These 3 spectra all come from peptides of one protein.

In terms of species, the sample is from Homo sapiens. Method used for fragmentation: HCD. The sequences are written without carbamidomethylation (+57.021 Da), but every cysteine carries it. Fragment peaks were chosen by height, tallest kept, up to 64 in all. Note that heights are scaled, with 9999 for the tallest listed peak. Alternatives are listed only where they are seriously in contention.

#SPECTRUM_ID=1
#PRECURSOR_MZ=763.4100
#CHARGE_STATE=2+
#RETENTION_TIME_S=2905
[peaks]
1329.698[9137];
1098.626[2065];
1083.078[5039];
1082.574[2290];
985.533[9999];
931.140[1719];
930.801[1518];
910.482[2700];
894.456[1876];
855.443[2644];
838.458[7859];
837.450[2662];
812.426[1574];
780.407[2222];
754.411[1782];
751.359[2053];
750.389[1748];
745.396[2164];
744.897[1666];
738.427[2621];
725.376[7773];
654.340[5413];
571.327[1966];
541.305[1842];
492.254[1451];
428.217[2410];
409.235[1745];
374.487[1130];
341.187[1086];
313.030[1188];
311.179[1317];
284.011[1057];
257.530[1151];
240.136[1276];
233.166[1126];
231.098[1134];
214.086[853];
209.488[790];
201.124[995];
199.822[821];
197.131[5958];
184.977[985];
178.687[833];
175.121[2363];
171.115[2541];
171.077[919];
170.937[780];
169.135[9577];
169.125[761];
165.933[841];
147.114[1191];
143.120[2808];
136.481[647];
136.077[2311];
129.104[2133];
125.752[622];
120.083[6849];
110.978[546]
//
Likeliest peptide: PVSGSLFLASSAPHR
Chance of being right: 0.90
Identified fragments: 120.083 imm(F), 169.135 a2, 175.121 y1, 197.131 b2, 201.124 SL internal, 341.187 b4, 409.235 y3, 428.217 b5, 541.305 b6, 654.340 y6, 725.376 y7, 754.411 precursor-H2O²⁺, 838.458 y8, 985.533 y9, 1098.626 y10, 1329.698 y13

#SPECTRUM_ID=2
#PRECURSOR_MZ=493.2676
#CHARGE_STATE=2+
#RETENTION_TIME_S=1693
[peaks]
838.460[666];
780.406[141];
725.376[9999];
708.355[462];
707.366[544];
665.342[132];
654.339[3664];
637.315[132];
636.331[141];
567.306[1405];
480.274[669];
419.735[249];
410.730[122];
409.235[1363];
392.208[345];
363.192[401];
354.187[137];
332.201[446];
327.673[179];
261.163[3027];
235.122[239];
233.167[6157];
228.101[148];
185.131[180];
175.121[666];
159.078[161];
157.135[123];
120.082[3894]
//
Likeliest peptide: FLASSAPHR
Chance of being right: 0.99
Identified fragments: 120.082 imm(F), 157.135 LA-CO internal, 159.078 AS internal, 175.121 y1, 185.131 LA internal, 233.167 a2, 235.122 PH internal, 261.163 b2, 327.673 y6²⁺, 332.201 b3, 354.187 y7-H2O²⁺, 363.192 y7²⁺, 392.208 y3-NH3, 409.235 y3, 410.730 y8-H2O²⁺, 419.735 y8²⁺, 480.274 y4, 567.306 y5, 636.331 y6-H2O, 637.315 y6-NH3, 654.339 y6, 707.366 y7-H2O, 708.355 y7-NH3, 725.376 y7, 838.460 y8

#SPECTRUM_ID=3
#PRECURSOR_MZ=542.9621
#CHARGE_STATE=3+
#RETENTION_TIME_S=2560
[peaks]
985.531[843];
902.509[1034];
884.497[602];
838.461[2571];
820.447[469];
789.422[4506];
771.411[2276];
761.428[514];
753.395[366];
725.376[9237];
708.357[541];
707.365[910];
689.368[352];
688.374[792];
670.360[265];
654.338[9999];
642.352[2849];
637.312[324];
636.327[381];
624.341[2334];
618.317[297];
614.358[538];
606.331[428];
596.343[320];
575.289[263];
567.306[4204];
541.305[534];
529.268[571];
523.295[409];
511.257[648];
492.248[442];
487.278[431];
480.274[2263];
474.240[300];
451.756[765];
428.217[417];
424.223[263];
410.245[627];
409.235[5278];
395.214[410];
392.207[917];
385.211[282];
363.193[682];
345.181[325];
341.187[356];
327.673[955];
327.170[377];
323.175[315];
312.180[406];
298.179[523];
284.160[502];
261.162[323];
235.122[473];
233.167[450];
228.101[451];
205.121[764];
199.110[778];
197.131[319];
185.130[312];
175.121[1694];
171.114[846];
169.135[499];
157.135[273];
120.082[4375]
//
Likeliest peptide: TPVSGSLFLASSAPHR
Chance of being right: 0.98
Identified fragments: 120.082 imm(F), 157.135 LA-CO internal, 169.135 PV-CO internal, 171.114 a2, 175.121 y1, 185.130 LA internal, 197.131 PV internal, 199.110 b2, 205.121 y3²⁺, 233.167 LF-CO internal, 235.122 PH internal, 261.162 LF internal, 298.179 b3, 312.180 y2, 327.673 y6²⁺, 341.187 PVSG internal, 345.181 SGSL internal, 363.193 y7²⁺, 385.211 b4, 392.207 y3-NH3, 409.235 y3, 424.223 b5-H2O, 428.217 PVSGS internal, 480.274 y4, 511.257 b6-H2O, 529.268 b6, 541.305 PVSGSL internal, 567.306 y5, 614.358 a7, 624.341 b7-H2O, 636.327 y6-H2O, 637.312 y6-NH3, 642.352 b7, 654.338 y6, 707.365 y7-H2O, 725.376 y7, 761.428 a8, 771.411 b8-H2O, 789.422 b8, 820.447 y8-H2O, 838.461 y8, 884.497 b9-H2O, 902.509 b9, 985.531 y9

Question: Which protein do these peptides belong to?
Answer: Fc receptor-like protein 5 (FCRL5, Q96RD9).

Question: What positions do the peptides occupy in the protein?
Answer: TPVSGSLFLASSAPHR (962-977), PVSGSLFLASSAPHR (963-977), FLASSAPHR (969-977).

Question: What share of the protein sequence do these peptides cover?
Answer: Covered: 16 of 977 residues = 2%.